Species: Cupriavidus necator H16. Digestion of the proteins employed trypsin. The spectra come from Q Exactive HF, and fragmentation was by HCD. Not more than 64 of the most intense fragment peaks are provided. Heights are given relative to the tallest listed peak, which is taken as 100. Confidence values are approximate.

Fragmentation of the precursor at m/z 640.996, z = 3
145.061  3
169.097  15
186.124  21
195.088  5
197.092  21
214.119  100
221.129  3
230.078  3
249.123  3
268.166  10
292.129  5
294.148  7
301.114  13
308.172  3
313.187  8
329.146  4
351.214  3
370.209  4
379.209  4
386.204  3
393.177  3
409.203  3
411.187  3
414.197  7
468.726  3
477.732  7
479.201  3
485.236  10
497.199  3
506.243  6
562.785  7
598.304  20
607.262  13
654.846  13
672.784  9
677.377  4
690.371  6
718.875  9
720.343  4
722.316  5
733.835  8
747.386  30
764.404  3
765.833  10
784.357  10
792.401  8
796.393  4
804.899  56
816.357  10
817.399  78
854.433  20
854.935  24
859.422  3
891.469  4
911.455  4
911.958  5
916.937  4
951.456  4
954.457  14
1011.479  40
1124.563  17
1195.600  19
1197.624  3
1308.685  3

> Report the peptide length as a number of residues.
Residue count: 20.

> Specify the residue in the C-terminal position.
Arginine, written R.

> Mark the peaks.
145.061 [internal-SG]; 186.124 [a2]; 195.088 [internal-GH]; 197.092 [b2-NH3]; 214.119 [b2]; 230.078 [internal-N[+0.9840]GG]; 268.166 [internal-PIG]; 301.114 [internal-N[+0.9840]GGA]; 308.172 [internal-IGH]; 313.187 [b3]; 329.146 [internal-NVN[+0.9840]]; 379.209 [internal-AIGH]; 409.203 [y8++]; 411.187 [b4-NH3]; 468.726 [y9-H2O++]; 477.732 [y9++]; 479.201 [y4]; 485.236 [b5]; 506.243 [y10++]; 562.785 [y11++]; 598.304 [y12++]; 607.262 [y6]; 654.846 [y13++]; 690.371 [y14++]; 718.875 [y15++]; 720.343 [y7]; 747.386 [y16++]; 796.393 [y17-NH3++]; 804.899 [y17++]; 817.399 [y8]; 854.433 [y18++]; 854.935 [y18++ isotope]; 911.455 [y19++]; 911.958 [y19++ isotope]; 954.457 [y9]; 1011.479 [y10]; 1124.563 [y11]; 1195.600 [y12]; 1308.685 [y13]

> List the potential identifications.
VNVN[+0.9840]GGAIAIGHPIGASGC[+57.0215]R
Confidence: 0.99
Close rivals: -

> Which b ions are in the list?
b2, b3 and b5.

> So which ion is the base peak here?
m/z 214.119, ion b2, the first 2 residues (VN), charge 1+.